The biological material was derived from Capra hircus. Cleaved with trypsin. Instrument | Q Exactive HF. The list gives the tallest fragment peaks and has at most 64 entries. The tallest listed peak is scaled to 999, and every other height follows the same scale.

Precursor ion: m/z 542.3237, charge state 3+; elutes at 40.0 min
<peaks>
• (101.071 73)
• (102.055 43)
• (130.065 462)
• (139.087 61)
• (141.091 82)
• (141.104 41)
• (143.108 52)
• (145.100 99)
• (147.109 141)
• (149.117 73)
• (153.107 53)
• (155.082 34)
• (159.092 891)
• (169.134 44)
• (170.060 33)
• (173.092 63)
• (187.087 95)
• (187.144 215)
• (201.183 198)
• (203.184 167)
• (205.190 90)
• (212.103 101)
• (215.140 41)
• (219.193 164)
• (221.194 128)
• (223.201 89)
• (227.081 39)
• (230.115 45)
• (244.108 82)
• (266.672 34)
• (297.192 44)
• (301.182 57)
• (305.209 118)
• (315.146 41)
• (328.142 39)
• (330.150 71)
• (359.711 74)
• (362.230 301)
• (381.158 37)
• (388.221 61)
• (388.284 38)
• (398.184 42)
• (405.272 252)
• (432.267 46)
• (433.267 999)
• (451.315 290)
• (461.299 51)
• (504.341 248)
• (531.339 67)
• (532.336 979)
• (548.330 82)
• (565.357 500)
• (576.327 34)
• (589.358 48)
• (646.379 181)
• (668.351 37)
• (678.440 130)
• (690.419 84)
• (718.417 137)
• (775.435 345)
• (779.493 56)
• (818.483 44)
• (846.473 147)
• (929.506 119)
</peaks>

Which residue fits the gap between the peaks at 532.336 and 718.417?
The interval measures 186.081 and matches tryptophan (W), residue mass 186.079.

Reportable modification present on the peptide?
The answer is yes: an iTRAQ 8-plex tag on the N-terminus and an iTRAQ 8-plex tag on K10.

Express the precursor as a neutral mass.
1623.949 Da, which is the difference m/z − 1.00728 multiplied by 3.

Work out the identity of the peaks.
451.315 → y1
565.357 → y2
678.440 → y3
779.493 → y4
362.230 → b1
433.267 → b2
532.336 → b3
718.417 → b4
775.435 → b5
846.473 → b6
548.330 → y2-NH3
929.506 → b7-H2O
405.272 → a2
504.341 → a3
690.419 → a4
818.483 → a6
155.082 → int(AT-H2O)
173.092 → int(AT)
187.144 → int(TL-CO)
215.140 → int(TL)
244.108 → int(WG)
159.092 → Imm-W
305.209 → whole tag

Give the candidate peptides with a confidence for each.
(+304.21)-GAVWGATLNK(+304.21) (confident)

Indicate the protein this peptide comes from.
Serine-threonine kinase receptor-associated protein (STRAP, A0A452FME4), residues 60 to 69.

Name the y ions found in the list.
y1, y2, y3 and y4.

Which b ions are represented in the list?
b1, b2, b3, b4, b5 and b6.